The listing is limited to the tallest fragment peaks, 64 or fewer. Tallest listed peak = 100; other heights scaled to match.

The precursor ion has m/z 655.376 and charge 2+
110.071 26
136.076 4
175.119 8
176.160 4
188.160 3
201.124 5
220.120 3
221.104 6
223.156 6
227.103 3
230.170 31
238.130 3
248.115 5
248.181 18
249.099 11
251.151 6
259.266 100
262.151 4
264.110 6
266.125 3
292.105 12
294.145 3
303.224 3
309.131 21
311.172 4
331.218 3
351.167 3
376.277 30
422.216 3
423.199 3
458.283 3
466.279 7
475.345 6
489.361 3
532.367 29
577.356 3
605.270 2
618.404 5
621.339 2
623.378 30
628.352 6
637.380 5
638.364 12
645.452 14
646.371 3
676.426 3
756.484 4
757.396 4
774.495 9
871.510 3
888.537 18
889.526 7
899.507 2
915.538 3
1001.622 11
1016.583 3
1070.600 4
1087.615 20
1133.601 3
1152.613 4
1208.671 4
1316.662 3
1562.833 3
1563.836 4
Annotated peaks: y1 +K(tmt) (376.277), y2 +L (489.361), y3 +E (618.404), b1 +(tmt)-T (331.218), y6-CH4SO (915.538), b4-CH4SO (628.352), b5-CH4SO (757.396), a1 (303.224), prec-CH4SO++ (623.378), prec-H2O++ (646.371), cleaved tag (230.170)
Top candidate: (tmt)-TM(ox)VDELK(tmt)
Estimated probability: 0.90
Runners-up: -
Formula: C51[13C]8H102N10[15N]2O18S
Monoisotopic mass: 1308.7365 Da
Intensity explained: 21%
Bonds covered: 4 of 6
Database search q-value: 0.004
From protein: Alanine--tRNA ligase (alaS, O34526)
Organism: Bacillus subtilis

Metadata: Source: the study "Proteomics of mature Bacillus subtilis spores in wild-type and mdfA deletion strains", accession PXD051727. The sample was taken from Bacillus subtilis PY79. Recorded for this sample: strain: PY79; material: mature spores; extract: high pH reversed-phase peptide fraction; fraction: 2. For digestion, trypsin was used. For these measurements the instrument was Orbitrap Fusion.